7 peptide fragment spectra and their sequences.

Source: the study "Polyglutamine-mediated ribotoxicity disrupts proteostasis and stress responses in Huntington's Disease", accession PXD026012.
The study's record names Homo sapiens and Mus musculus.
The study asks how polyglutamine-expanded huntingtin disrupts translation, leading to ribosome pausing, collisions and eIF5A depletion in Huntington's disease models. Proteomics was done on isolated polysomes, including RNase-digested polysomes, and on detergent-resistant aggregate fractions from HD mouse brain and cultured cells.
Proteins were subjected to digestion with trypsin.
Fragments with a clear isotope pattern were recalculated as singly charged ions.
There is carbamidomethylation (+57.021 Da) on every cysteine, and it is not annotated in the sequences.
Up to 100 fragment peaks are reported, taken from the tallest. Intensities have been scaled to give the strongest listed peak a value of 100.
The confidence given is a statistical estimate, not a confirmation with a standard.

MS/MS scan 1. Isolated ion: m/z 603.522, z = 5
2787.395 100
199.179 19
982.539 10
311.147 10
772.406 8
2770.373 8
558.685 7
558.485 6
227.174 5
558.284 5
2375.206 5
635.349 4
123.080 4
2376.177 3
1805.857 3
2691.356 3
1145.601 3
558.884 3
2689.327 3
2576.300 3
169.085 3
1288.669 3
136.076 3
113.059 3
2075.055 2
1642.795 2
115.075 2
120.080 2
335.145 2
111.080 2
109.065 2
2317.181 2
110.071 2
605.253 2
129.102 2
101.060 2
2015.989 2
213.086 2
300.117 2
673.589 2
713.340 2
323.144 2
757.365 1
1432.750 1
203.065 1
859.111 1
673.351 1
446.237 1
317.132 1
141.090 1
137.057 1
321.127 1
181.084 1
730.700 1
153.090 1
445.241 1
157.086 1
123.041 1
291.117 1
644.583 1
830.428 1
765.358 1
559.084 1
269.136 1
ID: LIPDSIGKDIEKACQSIYPLHDVFVR
How sure: probable
PTMs: only the fixed ones
Elemental formula: C136H217N35O40S
Theoretical neutral mass: 3012.5743 Da
Explained intensity: 71%
Bond coverage: 9 of 25
Peaks accounted for: 110.071: H immonium; 120.080: F immonium; 136.076: Y immonium; 199.179: a2; 203.065: internal-DS; 213.086: internal-PD; 227.174: b2; 300.117: internal-PDS; 558.284: y24⁵⁺; 558.485: y24⁵⁺ 13C; 558.685: y24⁵⁺ 13C2; 558.884: y24⁵⁺ 13C3; 635.349: y5; 730.700: y18³⁺; 772.406: y6; 859.111: y22³⁺; 982.539: y8; 1145.601: y9; 2075.055: y17; 2375.206: y20; 2576.300: b23-NH3; 2770.373: y24-NH3; 2787.395: y24

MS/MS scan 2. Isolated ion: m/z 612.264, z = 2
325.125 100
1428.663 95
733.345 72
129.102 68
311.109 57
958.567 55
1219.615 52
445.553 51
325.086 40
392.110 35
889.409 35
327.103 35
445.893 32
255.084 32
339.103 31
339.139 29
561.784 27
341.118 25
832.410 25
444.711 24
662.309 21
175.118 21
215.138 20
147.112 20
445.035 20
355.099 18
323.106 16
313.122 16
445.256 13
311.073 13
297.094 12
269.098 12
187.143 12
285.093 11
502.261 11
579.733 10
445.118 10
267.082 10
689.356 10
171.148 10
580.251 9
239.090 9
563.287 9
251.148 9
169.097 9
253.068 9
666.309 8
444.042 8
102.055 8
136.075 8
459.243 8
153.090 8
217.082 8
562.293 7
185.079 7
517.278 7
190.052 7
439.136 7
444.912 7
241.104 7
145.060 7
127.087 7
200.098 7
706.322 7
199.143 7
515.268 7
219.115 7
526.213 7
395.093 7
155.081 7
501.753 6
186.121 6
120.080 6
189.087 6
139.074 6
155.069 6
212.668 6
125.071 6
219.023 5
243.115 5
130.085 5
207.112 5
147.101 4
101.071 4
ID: DEM(ox)VATEQER
How sure: probable
PTMs: oxidation on M3
Elemental formula: C47H78N14O22S
Theoretical neutral mass: 1222.5136 Da
Explained intensity: 13%
Bond coverage: 4 of 9
Peaks accounted for: 101.071: Q immonium; 102.055: E immonium; 175.118: y1; 217.082: a2; 392.110: b3; 662.309: y5; 733.345: y6; 832.410: y7

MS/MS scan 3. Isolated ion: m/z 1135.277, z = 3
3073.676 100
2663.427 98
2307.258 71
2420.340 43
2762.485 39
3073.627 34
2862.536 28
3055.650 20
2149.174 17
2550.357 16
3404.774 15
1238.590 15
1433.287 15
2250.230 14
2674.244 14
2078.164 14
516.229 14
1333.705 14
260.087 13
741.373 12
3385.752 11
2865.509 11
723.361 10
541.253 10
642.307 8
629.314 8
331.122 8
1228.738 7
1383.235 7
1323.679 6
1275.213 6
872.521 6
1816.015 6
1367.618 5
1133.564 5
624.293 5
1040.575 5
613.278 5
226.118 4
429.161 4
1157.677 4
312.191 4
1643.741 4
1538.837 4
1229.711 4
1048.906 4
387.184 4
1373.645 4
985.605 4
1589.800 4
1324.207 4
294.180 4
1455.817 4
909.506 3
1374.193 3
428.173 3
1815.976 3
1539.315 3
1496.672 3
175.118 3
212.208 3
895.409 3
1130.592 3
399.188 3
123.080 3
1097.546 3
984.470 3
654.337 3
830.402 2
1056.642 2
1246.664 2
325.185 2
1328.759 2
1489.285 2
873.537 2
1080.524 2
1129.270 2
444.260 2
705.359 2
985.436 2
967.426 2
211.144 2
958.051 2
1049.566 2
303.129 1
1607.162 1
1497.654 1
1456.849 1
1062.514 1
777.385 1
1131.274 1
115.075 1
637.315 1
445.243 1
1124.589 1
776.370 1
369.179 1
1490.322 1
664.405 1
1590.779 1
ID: SGDAPLTVNELGTAYVSATTGAVATALGLNALTKR
How sure: confident
PTMs: none
Elemental formula: C147H247N41O51
Theoretical neutral mass: 3402.7995 Da
Explained intensity: 64%
Bond coverage: 21 of 34
From protein: Sideroflexin-1 (Sfxn1, Q99JR1)
Peaks accounted for: 175.118: y1; 211.144: internal-PL; 260.087: b3; 294.180: internal-PLT-H2O; 303.129: a4; 312.191: internal-PLT; 331.122: b4; 428.173: b5; 541.253: b6; 624.293: b7-H2O; 642.307: b7; 664.405: y13²⁺; 723.361: b8-H2O; 741.373: b8; 872.521: y8; 958.051: y20²⁺; 967.426: b10-NH3; 984.470: b10; 985.605: y9; 1048.906: y32³⁺; 1056.642: y10; 1080.524: b11-NH3; 1097.546: b11; 1129.270: precursor-H2O³⁺; 1157.677: y11; 1228.738: y12; 1238.590: b13-NH3; 1275.213: y26²⁺; 1816.015: y19; 2078.164: y21; 2149.174: y22; 2250.230: y23; 2307.258: y24; 2420.340: y25; 2663.427: y27; 2762.485: y28; 3055.650: y31-H2O; 3073.676: y31

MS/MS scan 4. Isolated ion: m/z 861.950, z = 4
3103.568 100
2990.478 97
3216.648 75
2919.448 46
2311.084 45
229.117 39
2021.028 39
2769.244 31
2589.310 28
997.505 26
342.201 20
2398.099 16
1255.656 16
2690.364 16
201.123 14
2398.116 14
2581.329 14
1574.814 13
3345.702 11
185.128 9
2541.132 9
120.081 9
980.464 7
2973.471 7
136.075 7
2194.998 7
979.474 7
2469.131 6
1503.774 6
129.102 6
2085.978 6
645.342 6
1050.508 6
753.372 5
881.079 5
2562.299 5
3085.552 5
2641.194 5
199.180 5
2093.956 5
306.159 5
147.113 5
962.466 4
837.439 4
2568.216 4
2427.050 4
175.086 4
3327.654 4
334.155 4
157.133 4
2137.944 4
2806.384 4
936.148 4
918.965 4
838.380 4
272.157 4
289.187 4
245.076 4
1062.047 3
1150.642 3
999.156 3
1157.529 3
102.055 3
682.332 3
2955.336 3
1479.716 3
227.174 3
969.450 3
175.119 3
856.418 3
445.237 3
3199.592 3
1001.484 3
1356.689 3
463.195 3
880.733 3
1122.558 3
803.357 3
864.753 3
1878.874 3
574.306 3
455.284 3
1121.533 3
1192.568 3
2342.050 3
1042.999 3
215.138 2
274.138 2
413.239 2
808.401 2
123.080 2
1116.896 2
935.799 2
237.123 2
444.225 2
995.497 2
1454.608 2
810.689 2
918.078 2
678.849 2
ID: VEIIANDQGNRITPSYVAFTPEGERLIGDAAK
How sure: confident
PTMs: none
Elemental formula: C151H242N42O50
Theoretical neutral mass: 3443.7685 Da
Explained intensity: 63%
Bond coverage: 17 of 31
Peaks accounted for: 102.055: E immonium; 120.081: F immonium; 129.102: y1-H2O; 136.075: Y immonium; 147.113: y1; 157.133: internal-IA-CO; 185.128: internal-IA; 199.180: internal-II-CO; 201.123: a2; 215.138: internal-IT; 227.174: internal-II; 229.117: b2; 272.157: y3-NH3; 289.187: y3; 342.201: b3; 455.284: b4; 678.849: y13²⁺; 837.439: y16²⁺; 918.965: y17²⁺; 935.799: y26³⁺; 997.505: y28³⁺; 1255.656: y12; 1356.689: y13; 1503.774: y14; 1574.814: y15; 2021.028: y19; 2562.299: y24; 2690.364: y25; 2919.448: y27; 2973.471: y28-NH3; 2990.478: y28; 3085.552: y29-H2O; 3103.568: y29; 3199.592: y30-NH3; 3216.648: y30; 3327.654: y31-H2O; 3345.702: y31

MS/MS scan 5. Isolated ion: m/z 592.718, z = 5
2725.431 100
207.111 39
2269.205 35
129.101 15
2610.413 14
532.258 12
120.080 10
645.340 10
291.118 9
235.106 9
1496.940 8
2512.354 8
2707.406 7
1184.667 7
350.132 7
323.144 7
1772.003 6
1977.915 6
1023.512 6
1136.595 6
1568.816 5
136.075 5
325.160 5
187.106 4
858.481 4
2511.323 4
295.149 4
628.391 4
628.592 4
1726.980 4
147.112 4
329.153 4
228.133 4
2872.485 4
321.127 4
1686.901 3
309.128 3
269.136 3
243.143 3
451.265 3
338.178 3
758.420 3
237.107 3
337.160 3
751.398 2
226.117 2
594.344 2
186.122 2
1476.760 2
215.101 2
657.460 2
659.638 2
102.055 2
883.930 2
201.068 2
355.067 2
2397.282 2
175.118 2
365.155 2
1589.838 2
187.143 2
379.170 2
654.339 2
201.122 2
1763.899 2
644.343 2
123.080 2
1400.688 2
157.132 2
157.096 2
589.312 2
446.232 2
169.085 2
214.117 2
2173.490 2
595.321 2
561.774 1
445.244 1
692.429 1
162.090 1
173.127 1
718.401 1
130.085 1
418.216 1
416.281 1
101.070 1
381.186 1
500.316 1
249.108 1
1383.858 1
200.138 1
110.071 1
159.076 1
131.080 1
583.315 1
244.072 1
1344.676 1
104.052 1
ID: SFDVNKPGCEVDDLKGGVAGGSILKGVLK
How sure: probable
PTMs: only the fixed ones
Elemental formula: C129H215N35O42S
Theoretical neutral mass: 2958.5485 Da
Explained intensity: 61%
Bond coverage: 13 of 28
Peaks accounted for: 102.055: E immonium; 120.080: F immonium; 129.101: y1-H2O; 130.085: y1-NH3; 147.112: y1; 157.096: internal-GV; 173.127: internal-SI-CO; 186.122: internal-KG; 187.106: internal-DV-CO; 201.122: internal-SI; 207.111: a2; 214.117: internal-VN; 215.101: internal-DV; 228.133: internal-GVA; 235.106: b2; 243.143: internal-NK; 337.160: b6-H2O²⁺; 350.132: b3; 416.281: y4; 589.312: precursor-NH3⁵⁺; 628.391: y14²⁺; 657.460: y6; 692.429: y15²⁺; 1383.858: y15; 1496.940: y16; 1726.980: y18; 2269.205: y23; 2397.282: y24; 2511.323: y25; 2610.413: y26; 2707.406: y27-H2O; 2725.431: y27; 2872.485: y28

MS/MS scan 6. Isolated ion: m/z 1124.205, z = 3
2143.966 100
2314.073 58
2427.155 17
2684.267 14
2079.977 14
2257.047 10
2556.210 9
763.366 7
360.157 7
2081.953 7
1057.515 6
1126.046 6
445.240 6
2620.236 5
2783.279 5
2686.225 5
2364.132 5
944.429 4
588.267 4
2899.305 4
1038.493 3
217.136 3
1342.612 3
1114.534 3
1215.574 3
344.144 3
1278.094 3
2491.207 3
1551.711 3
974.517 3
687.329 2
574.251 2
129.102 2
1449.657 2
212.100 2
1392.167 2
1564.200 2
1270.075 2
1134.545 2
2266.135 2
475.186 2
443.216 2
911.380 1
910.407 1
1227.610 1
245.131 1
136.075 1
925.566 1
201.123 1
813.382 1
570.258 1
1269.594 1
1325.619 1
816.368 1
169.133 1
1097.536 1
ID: LMDLDVEQLGIPEQEYSCVIKM(ox)PSGEFAR
How sure: probable
PTMs: oxidation on M22
Elemental formula: C146H232N36O49S3
Theoretical neutral mass: 3369.5931 Da
Explained intensity: 81%
Bond coverage: 13 of 28
From protein: Proliferating cell nuclear antigen (Pcna, P17918)
Peaks accounted for: 136.075: Y immonium; 217.136: a2; 245.131: b2; 344.144: internal-DLD; 360.157: b3; 475.186: internal-MDLD; 570.258: b5-H2O; 588.267: b5; 687.329: b6; 763.366: y7; 816.368: b7; 910.407: y8; 944.429: b8; 1038.493: y9; 1057.515: b9; 1114.534: b10; 1134.545: y10-NH3; 1227.610: b11; 1269.594: y22-NH3²⁺; 1278.094: y22²⁺; 1342.612: y23²⁺; 1392.167: y24²⁺; 1449.657: y25²⁺; 2079.977: y18-CH4SO; 2143.966: y18; 2257.047: y19; 2314.073: y20; 2427.155: y21; 2491.207: y22-CH4SO; 2620.236: y23-CH4SO; 2684.267: y23; 2783.279: y24

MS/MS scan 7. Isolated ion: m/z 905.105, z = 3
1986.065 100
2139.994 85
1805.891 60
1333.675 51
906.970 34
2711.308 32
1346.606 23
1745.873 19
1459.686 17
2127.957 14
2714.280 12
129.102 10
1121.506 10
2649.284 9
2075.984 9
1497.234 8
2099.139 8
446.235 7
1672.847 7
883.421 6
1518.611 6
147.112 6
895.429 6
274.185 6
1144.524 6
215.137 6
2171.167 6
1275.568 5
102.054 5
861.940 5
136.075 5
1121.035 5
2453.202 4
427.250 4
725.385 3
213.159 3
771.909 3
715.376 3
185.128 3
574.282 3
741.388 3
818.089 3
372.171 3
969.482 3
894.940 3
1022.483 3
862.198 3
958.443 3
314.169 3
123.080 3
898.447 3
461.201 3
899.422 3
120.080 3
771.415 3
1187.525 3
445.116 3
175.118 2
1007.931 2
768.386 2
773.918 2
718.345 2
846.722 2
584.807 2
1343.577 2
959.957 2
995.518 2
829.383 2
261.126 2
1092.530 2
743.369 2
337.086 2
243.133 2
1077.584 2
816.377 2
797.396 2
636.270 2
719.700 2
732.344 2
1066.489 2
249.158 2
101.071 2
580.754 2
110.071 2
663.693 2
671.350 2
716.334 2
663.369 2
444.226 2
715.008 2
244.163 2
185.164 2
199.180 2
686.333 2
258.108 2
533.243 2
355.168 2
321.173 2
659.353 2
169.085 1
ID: IAELM(ox)PGASGAEVKGVCTEAGM(ox)YALR
How sure: probable
PTMs: oxidation on M5 and oxidation on M22
Elemental formula: C114H189N31O39S3
Theoretical neutral mass: 2712.2921 Da
Explained intensity: 16%
Bond coverage: 8 of 25
Peaks accounted for: 102.054: E immonium; 136.075: Y immonium; 175.118: y1; 185.128: b2; 314.169: b3; 355.168: y6-NH3²⁺; 427.250: b4; 574.282: b5; 671.350: b6; 797.396: y7; 899.422: precursor-NH3³⁺; 1187.525: y10; 2139.994: y21